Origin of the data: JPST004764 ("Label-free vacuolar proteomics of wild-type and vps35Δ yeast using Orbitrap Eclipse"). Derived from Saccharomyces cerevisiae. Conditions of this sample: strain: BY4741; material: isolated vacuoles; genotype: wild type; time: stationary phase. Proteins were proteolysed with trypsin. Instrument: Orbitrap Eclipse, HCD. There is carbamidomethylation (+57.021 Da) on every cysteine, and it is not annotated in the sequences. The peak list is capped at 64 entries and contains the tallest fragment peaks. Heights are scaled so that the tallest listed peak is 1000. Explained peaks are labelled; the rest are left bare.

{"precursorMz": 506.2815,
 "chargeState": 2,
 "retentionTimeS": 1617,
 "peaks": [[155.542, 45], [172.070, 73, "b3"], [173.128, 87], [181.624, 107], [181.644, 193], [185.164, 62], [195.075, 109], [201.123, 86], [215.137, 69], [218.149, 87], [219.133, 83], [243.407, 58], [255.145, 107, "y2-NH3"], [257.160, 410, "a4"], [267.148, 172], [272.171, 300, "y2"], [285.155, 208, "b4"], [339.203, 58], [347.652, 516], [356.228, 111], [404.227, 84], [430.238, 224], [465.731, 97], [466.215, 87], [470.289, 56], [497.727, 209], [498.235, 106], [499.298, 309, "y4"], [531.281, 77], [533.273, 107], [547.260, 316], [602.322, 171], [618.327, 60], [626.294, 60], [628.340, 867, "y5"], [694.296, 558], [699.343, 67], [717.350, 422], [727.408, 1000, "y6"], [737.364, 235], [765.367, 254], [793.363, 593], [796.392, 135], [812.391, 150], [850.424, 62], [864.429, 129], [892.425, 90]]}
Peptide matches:
- GGGLVENIPR	near certain
Mods: none; Chemical formula: C43H74N14O14; Monoisotopic mass: 1010.5509 Da; Explained intensity: 35%; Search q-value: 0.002; Neutral mass: 1010.548 Da